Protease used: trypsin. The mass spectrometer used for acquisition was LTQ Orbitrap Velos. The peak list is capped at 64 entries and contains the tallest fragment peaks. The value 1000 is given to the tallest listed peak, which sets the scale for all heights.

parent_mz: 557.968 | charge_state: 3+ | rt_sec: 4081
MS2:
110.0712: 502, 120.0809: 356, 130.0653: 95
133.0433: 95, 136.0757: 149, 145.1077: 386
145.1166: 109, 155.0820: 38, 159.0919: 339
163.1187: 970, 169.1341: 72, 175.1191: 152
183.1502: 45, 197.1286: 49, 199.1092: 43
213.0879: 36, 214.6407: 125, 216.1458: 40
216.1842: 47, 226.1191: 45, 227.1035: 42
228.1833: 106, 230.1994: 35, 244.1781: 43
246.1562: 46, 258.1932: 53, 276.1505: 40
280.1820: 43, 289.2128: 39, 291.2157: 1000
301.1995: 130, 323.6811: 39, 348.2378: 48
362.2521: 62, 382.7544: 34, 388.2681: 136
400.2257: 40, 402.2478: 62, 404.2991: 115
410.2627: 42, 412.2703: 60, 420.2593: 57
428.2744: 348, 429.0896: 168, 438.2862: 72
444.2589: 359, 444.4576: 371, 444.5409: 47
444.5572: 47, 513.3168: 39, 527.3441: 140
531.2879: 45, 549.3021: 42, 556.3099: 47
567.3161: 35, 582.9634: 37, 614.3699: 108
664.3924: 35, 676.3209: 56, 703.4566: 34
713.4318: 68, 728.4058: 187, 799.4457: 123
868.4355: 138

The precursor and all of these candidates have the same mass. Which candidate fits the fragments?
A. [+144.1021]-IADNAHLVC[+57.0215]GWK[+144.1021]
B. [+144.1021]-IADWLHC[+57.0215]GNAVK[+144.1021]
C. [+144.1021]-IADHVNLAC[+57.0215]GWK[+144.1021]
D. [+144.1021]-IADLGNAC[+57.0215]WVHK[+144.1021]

(D)
Matched b and y ions: 3 for A, 3 for B, 3 for C and 10 for D.

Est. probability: 99%
Peaks accounted for:
291.2157  y1
110.0712  immonium H
444.2589  b3
428.2744  y2
159.0919  immonium W
728.4058  b6
527.3441  y3
214.6407  y2++
799.4457  b7
614.3699  b5
133.0433  immonium C(cam)
713.4318  y4
258.1932  b1
410.2627  y2-H2O
230.1994  a1